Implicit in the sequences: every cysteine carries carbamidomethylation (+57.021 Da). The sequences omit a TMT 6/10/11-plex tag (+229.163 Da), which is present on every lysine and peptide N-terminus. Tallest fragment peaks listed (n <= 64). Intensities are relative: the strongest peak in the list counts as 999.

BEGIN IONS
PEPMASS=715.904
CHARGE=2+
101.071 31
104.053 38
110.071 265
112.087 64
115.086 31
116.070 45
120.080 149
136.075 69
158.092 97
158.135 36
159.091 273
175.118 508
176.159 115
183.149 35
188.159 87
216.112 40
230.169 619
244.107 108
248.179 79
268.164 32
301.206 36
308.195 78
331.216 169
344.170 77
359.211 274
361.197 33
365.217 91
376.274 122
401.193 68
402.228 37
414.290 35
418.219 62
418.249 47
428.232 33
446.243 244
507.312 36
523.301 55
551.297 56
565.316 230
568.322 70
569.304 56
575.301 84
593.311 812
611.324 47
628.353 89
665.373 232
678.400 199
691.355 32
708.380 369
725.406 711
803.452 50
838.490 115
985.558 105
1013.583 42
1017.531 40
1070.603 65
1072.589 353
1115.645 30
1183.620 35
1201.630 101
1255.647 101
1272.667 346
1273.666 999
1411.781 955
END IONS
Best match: ESFIPPLGWR
Conf.: 0.99
Formula: C66[13C]4H104N15[15N]O16
Calculated mass: 1429.7921 Da
Bond coverage: 8 of 9
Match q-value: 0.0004
From protein: C2 domain-containing protein (NEMVEDRAFT_v1g50027, A7SHC4)
Species: Nematostella vectensis
Order not fixed by the main ion series: P6-L7
Labelled peaks: Imm-R-NH3 112.087, Imm-F 120.080, y1-NH3 158.092, Imm-W 159.091, y1 175.118, int GW-CO 216.112, cleaved tag 230.169, int GW 244.107, int PLG 268.164, int IPP 308.195, a1 331.216, y2-NH3 344.170, b1 359.211, y2 361.197, int PPLG 365.217, y3-NH3 401.193, y3 418.219, a2 418.249, b2-H2O 428.232, b2 446.243, int PPLGW 551.297, a3 565.316, b3-H2O 575.301, b3 593.311, y5-NH3 611.324, y5 628.353, y6-NH3 708.380, y6 725.406, b5 803.452, y7 838.490, y8 985.558, b7 1013.583, b8 1070.603, y9 1072.589

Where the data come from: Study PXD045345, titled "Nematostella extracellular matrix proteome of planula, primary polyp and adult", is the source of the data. organism=Nematostella vectensis. Sample details: material: decellularized mesoglea (extracellular matrix). The proteins underwent trypsin digestion. The spectra were recorded on Q Exactive.